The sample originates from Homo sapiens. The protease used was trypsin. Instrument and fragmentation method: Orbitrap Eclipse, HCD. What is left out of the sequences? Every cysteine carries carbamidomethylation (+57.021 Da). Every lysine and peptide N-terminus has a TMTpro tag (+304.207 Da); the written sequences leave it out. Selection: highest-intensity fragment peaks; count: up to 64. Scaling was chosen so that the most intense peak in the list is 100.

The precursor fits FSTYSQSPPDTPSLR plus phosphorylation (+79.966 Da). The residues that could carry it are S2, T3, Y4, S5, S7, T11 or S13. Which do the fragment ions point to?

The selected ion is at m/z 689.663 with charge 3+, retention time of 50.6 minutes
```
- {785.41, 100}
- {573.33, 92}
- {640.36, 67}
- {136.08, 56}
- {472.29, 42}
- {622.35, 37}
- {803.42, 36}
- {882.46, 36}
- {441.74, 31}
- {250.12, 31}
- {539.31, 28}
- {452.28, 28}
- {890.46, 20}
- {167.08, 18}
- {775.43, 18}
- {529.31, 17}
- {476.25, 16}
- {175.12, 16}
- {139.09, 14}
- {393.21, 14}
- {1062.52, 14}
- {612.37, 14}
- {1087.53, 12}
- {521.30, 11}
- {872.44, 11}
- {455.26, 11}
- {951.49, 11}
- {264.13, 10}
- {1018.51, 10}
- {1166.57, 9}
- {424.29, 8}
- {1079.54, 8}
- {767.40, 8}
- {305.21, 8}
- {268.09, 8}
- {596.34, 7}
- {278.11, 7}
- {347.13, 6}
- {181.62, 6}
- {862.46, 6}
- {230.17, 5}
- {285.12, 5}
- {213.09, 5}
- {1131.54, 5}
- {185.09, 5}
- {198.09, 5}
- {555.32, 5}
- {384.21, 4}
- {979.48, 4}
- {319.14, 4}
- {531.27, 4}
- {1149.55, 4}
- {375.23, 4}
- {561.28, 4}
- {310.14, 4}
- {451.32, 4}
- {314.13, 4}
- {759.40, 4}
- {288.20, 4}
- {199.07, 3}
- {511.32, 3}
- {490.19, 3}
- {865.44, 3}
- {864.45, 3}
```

The signal assigned to b5 at 890.46 and b6 at 1018.51 is compatible with S7 and not with S5. S7, not Y4, is consistent with b4 at 803.42, b5 at 890.46 and b6 at 1018.51. Modification at S7 explains b3 at 640.36, b4 at 803.42 and b5 at 890.46; modification at T3 does not. The peptide is FSTYSQS(+79.97)PPDTPSLR, with the modification on S7.

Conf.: confident, 99%
Peaks accounted for:
y1	175.12
y2	288.20
y3	375.23
y4	472.29
y5	573.33
y7	785.41
y7^2	393.21
y8	882.46
y8^2	441.74
b1	452.28
b2	539.31
b3	640.36
b4	803.42
b5	890.46
b6	1018.51
y4-NH3	455.26
y5-H2O	555.32
y7-H2O	767.40
y7-H2O^2	384.21
y8-H2O	864.45
y8-NH3	865.44
y9-H3PO4	951.49
y9-H3PO4^2	476.25
y10-H3PO4	1079.54
y11-H3PO4	1166.57
b2-H2O	521.30
b3-H2O	622.35
b5-H2O	872.44
b7-H3PO4	1087.53
a1	424.29
a2	511.32
a3	612.37
a4	775.43
a5	862.46
int. PS-H2O	167.08
int. PS	185.09
int. PD	213.09
int. PPD	310.14
int. PDT	314.13
Imm-Y	136.08
tag ion	305.21